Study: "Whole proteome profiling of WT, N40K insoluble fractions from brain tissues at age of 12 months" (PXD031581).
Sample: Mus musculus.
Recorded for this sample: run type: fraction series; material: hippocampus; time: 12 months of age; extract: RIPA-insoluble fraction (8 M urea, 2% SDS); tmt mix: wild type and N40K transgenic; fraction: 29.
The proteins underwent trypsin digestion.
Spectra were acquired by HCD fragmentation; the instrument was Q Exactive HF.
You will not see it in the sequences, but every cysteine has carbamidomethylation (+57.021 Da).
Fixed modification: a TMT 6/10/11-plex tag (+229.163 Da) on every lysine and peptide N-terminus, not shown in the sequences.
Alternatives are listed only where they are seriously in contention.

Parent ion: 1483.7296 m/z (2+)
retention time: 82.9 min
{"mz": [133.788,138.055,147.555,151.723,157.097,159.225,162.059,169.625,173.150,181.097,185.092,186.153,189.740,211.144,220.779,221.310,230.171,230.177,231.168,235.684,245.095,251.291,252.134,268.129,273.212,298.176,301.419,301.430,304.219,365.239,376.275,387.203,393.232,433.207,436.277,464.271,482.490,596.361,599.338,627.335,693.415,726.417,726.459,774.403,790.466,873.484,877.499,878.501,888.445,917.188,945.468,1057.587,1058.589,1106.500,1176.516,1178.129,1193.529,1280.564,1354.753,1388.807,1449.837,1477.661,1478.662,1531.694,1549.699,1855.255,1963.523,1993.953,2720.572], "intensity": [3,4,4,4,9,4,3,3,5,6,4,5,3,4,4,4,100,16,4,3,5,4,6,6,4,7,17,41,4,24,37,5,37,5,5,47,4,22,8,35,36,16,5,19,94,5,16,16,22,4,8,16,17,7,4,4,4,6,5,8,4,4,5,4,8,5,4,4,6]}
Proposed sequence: YAYFNGCSSPTAPLSPM[Oxidation]SPPGYK
Posterior probability: 0.99
Mods: oxidation on M17
Elemental formula: C129[13C]8H202N28[15N]2O39S2
Theoretical neutral mass: 2965.4396 Da
Protein: Gap junction alpha-1 protein (Gja1, P23242)
Residues: 265-287
Precursor neutral mass: 2965.445 Da
Stretches of unproven order: C7-T11, A12-M17, G21-Y22
Fragment ions: 157.097 -> int(SP-CO) | 185.092 -> int(SP) | 211.144 -> int(PL) | 230.171 -> tag ion | 245.095 -> int(PM[Oxidation]) | 252.134 -> int(PPG) | 298.176 -> int(PLS) | 365.239 -> a1 | 376.275 -> y1 | 393.232 -> b1 | 436.277 -> a2 | 464.271 -> b2 | 596.361 -> y3 | 599.338 -> a3 | 627.335 -> b3 | 693.415 -> y4 | 774.403 -> b4 | 790.466 -> y5 | 877.499 -> y6 | 878.501 -> y6 iso1 | 888.445 -> b5 | 945.468 -> b6 | 1057.587 -> y8-CH4SO | 1058.589 -> y8-CH4SO iso1 | 1354.753 -> y11-CH4SO | 1477.661 -> b11 | 1478.662 -> b11 iso1